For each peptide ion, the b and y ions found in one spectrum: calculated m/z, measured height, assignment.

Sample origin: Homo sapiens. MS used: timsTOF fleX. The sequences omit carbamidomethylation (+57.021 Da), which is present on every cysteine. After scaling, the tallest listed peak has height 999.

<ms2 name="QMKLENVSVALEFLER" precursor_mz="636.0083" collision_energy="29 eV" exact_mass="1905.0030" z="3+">
<MZ>1100.5769 1063.5782 976.5462 930.4713 877.4778 843.4393 806.4407 745.3896 693.3566 564.3140 550.7921 501.2854</MZ>
<y>632 643 999 103 700 459 241 815 528 333 884 402</y>
<ion>"b10" "y9" "y8" "b8" "y7" "b7" "y6" "b13(2+)" "y5" "y4" "b10(2+)" "b4"</ion>
</ms2>

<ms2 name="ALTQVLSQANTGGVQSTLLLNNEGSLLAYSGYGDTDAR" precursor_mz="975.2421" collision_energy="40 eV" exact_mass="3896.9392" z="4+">
<MZ>1545.7180 1288.5804 1241.6484 1175.4963 1127.6055 1104.4592 1026.5579 941.3959 912.5149 854.3639 841.4778 797.3424 713.4192 644.7938 634.2791 626.3872 577.2576 513.3031 361.1830</MZ>
<y>410 303 268 437 678 312 98 571 116 223 401 464 401 490 598 464 357 999 535</y>
<ion>"y15" "y12" "b13" "y11" "b11" "y10" "b10" "y9" "b9" "y8" "b8" "y7" "b7" "y12(2+)" "y6" "b6" "y5" "b5" "y3"</ion>
</ms2>

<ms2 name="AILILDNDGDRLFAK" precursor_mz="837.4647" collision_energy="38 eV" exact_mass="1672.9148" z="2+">
<MZ>1376.7168 1150.5487 1035.5217 921.4789 868.4775 806.4519 634.4035 524.3807</MZ>
<y>234 500 983 156 546 999 468 515</y>
<ion>"y12" "y10" "y9" "y8" "b8" "y7" "y5" "b5"</ion>
</ms2>

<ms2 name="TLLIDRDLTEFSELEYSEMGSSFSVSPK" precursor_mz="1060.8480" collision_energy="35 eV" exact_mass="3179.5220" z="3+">
<MZ>1646.8635 1469.1891 1427.1604 1425.6731 1405.6304 1404.7369 1376.1389 1259.0887 1242.5671 1215.5726 1172.0566 1155.5350 1143.5459 1078.0258 1070.4750 1041.5939 1026.4924 1013.5044 969.9884 940.5462 932.4195 895.4520 888.4567 838.4305 824.3821 823.9354 767.3934 751.3985 703.3188 664.3665 556.3341 517.2980 441.3072 331.1976</MZ>
<y>82 477 660 339 385 183 339 422 431 486 678 522 321 495 513 92 321 110 467 513 486 486 779 339 623 330 321 422 999 348 211 586 394 632</y>
<ion>"b14" "b26(2+)" "y25(2+)" "b25(2+)" "y13" "b12" "b24(2+)" "b22(2+)" "y12" "b21(2+)" "b20(2+)" "y11" "b19(2+)" "b18(2+)" "y19(2+)" "b9" "y10" "b17(2+)" "b16(2+)" "b8" "y17(2+)" "y9" "b15(2+)" "y8" "y15(2+)" "b14(2+)" "b13(2+)" "y7" "y13(2+)" "y6" "b5" "y5" "b4" "y3"</ion>
</ms2>

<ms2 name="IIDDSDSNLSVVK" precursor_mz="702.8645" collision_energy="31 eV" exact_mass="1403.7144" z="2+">
<MZ>1291.6376 1178.5536 1159.5477 1063.5266 1060.4792 948.4996 861.4677 860.3632 746.4407 746.3203 659.4086 659.2883 545.3657 544.2613 457.2293 432.2816 227.1754</MZ>
<y>159 999 325 153 248 445 426 242 363 369 363 305 547 204 356 604 350</y>
<ion>"y12" "y11" "b11" "y10" "b10" "y9" "y8" "b8" "y7" "b7" "y6" "b6" "y5" "b5" "b4" "y4" "b2"</ion>
</ms2>

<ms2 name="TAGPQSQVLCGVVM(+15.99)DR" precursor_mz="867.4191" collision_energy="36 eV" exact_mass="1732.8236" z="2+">
<MZ>1297.6569 1064.5227 1042.4987 965.4543 769.3839 692.3396 670.3155 542.2569 536.2497 437.1813</MZ>
<y>111 604 715 271 999 296 888 592 530 555</y>
<ion>"b13" "y9" "b10" "y8" "b8" "y6" "b7" "b6" "y4" "y3"</ion>
</ms2>

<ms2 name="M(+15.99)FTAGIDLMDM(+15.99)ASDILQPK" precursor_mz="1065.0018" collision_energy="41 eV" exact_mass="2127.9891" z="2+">
<MZ>1377.6753 1133.5507 800.4512 752.3284 637.3014 598.3923</MZ>
<y>999 653 599 866 626 773</y>
<ion>"y12" "y10" "y7" "b7" "b6" "y5"</ion>
</ms2>

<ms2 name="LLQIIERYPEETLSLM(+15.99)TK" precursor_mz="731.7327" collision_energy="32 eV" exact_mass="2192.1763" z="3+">
<MZ>1327.6450 1255.7045 1164.5817 1067.5289 1040.5533 1029.6091 984.0114 938.4863 919.9821 866.5458 863.4400 843.4590 809.4437 806.8980 799.9431 743.4010 742.3767 710.4447 708.3961 692.8772 664.3261 595.3120 582.7945 581.4021 508.2799 468.3181 433.7766 395.1959 355.2340</MZ>
<y>102 85 415 186 474 686 770 415 703 390 999 76 576 390 855 787 610 356 330 542 660 288 584 305 508 449 483 372 550</y>
<ion>"y11" "b10" "y10" "y9" "y17(2+)" "b8" "y16(2+)" "y8" "y15(2+)" "b7" "y14(2+)" "b14(2+)" "y7" "y13(2+)" "b13(2+)" "b12(2+)" "y12(2+)" "b6" "y6" "b11(2+)" "y11(2+)" "y5" "y10(2+)" "b5" "y4" "b4" "b7(2+)" "y3" "b3"</ion>
</ms2>

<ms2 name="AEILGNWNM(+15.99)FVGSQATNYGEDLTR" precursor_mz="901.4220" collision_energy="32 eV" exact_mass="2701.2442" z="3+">
<MZ>1411.6448 1291.6140 1267.5913 1251.5896 1195.0475 1192.5455 1139.5327 1138.5055 1109.9948 1068.4956 1052.9733 1045.4772 967.4479 902.9122 898.4418 853.4050 829.3945 784.3988 755.8602 706.3260 690.3417 677.8153 634.2993 633.3203 598.3195 570.2700 504.2776 484.2766 484.2276 427.2551 389.2507 314.1711</MZ>
<y>142 373 171 164 716 350 395 410 485 365 581 373 171 328 380 410 336 306 470 522 388 283 626 75 403 999 313 500 418 716 447 440</y>
<ion>"y13" "b11" "y11" "y22(2+)" "y21(2+)" "b10" "y10" "y20(2+)" "y19(2+)" "y9" "y18(2+)" "b9" "y8" "y16(2+)" "b8" "y7" "y15(2+)" "b7" "y14(2+)" "y13(2+)" "y6" "y12(2+)" "y11(2+)" "y5" "b6" "y10(2+)" "y4" "b5" "y8(2+)" "b4" "y3" "b3"</ion>
</ms2>

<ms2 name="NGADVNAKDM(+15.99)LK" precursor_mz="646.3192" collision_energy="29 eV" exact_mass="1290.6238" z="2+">
<MZ>1177.5881 1120.5667 1049.5295 934.5026 835.4342 571.2471 243.1088</MZ>
<y>378 64 342 221 999 649 414</y>
<ion>"y11" "y10" "y9" "y8" "y7" "b6" "b3"</ion>
</ms2>

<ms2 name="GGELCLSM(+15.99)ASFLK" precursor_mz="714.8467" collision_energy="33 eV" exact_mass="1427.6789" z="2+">
<MZ>1185.6006 1169.4966 1072.5166 1022.4282 935.3961 912.4859 864.3590 799.4019 712.3698 630.2916 565.3344 517.2075 357.1768 244.0928</MZ>
<y>565 662 239 369 489 999 684 793 771 543 597 489 543 554</y>
<ion>"y10" "b11" "y9" "b10" "b9" "y8" "b8" "y7" "y6" "b6" "y5" "b5" "b4" "b3"</ion>
</ms2>

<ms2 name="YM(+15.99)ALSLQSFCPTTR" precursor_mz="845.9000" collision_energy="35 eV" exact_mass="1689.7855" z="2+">
<MZ>1380.6940 1309.6569 1217.5330 1196.5729 1057.5023 996.4567 868.3982 823.4019 781.3661 695.3433 582.2592 495.2272 474.2671 382.1431</MZ>
<y>136 409 182 575 893 469 999 363 545 772 711 908 424 711</y>
<ion>"y12" "y11" "b10" "y10" "b9" "y8" "y7" "b7" "y6" "b6" "b5" "b4" "y4" "b3"</ion>
</ms2>

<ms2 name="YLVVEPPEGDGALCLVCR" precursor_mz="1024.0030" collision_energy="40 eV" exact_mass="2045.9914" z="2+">
<MZ>1443.6719 948.4753 701.3868 604.3341 475.2915</MZ>
<y>856 999 357 839 321</y>
<ion>"y13" "y8" "b6" "b5" "b4"</ion>
</ms2>

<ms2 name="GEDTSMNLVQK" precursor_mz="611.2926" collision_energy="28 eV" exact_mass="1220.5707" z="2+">
<MZ>1035.5139 947.4139 920.4870 819.4393 732.4073 490.1780 374.2398</MZ>
<y>779 694 694 796 542 999 796</y>
<ion>"y9" "b9" "y8" "y7" "y6" "b5" "y3"</ion>
</ms2>